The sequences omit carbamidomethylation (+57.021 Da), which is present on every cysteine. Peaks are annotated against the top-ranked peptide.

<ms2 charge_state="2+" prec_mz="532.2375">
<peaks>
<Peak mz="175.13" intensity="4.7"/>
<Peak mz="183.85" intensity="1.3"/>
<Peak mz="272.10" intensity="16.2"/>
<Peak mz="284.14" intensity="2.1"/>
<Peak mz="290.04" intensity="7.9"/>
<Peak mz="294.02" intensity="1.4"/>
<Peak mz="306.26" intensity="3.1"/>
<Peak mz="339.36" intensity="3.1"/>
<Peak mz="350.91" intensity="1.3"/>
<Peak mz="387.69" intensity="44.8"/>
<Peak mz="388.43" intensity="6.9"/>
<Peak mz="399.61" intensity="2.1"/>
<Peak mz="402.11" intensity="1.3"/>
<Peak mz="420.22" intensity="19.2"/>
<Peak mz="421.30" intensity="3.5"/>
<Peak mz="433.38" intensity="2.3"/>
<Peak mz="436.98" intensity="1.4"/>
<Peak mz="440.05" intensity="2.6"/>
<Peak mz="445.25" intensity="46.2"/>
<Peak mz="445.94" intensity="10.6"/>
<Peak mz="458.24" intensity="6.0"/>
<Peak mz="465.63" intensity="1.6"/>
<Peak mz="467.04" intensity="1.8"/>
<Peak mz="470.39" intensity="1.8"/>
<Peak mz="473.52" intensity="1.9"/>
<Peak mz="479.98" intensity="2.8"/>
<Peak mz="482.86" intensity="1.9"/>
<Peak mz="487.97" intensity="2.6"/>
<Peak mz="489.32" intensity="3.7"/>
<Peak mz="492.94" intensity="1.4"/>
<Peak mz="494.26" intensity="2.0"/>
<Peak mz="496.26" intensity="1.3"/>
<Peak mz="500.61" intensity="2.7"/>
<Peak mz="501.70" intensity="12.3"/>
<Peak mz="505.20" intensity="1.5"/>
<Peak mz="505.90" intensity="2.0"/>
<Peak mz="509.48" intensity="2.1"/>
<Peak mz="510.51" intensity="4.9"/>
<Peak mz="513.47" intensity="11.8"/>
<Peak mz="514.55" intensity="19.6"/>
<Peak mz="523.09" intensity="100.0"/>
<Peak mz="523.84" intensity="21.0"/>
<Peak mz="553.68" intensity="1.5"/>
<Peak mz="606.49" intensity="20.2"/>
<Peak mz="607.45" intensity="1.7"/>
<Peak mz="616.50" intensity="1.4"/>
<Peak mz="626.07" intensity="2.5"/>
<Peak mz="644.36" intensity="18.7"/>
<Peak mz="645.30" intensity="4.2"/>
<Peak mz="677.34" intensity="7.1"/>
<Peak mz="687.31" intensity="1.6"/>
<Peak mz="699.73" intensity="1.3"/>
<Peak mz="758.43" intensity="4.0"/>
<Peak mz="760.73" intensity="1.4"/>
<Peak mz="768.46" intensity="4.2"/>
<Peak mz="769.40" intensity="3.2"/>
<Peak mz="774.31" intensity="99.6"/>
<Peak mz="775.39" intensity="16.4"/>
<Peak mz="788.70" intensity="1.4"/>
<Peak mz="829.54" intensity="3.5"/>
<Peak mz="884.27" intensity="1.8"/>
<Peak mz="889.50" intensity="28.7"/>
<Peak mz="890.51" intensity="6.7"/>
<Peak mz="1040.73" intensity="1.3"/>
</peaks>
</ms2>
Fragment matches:
- b3-H2O, 272.10
- b3, 290.04
- y2, 306.26
- y5++, 339.36
- y6++, 387.69
- y3, 420.22
- y3 iso1, 421.30
- y7++, 445.25
- b5, 458.24
- prec-H2O++, 523.09
- y4, 606.49
- y4 iso1, 607.45
- b6, 644.36
- b6 iso1, 645.30
- y5, 677.34
- b7, 758.43
- y6, 774.31
- y6 iso1, 775.39
- y7, 889.50
- y7 iso1, 890.51
Call: SSDPAWNMR
Conf.: 99%
Molecular formula: C44H66N14O15S | Precursor error: +4.9 ppm | Backbone bonds with an ion: 6 of 8 | Organism: Serendipita vermifera | Order taken from the database: M8-R9

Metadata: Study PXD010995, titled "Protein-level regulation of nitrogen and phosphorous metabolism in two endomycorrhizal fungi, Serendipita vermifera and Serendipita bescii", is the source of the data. The sample originates from Serendipita vermifera MAFF 305830. Experimental condition: method: 2D LC-MS/MS, LTQ Orbitrap. Protease: trypsin. The fragment scans are low resolution (about ±0.5 m/z).